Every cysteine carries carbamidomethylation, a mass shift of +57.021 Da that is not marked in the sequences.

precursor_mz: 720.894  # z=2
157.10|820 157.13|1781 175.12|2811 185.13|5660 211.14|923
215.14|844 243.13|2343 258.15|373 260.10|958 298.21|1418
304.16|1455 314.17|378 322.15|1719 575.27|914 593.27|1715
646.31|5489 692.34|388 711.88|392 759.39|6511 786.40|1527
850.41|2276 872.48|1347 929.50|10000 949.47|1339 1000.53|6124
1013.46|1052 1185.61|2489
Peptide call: VGVGQAGILAAAEQ(deam)R - 0.98
Modifications: deamidation on Q14
Molecular formula: C61H105N19O21
Theoretical neutral mass: 1439.7732 Da
Intensity explained: 75%
Cleavages seen: 10 of 14
Observed mass: 1439.773 Da
Residues the ladder does not order: V1-G2, G4-Q5, A11-E13
Annotation:
b2	157.10
internal LA-CO	157.13
y1	175.12
internal LA	185.13
internal ILA	298.21
y2	304.16
y5	575.27
y6	646.31
prec-H2O²⁺	711.88
y7	759.39
y8	872.48
y9	929.50
y10	1000.53
y12	1185.61

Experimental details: Sample details: organism: Homo sapiens; material: dental calculus (ancient). The protease here was trypsin. The measurements were made on Q Exactive HF.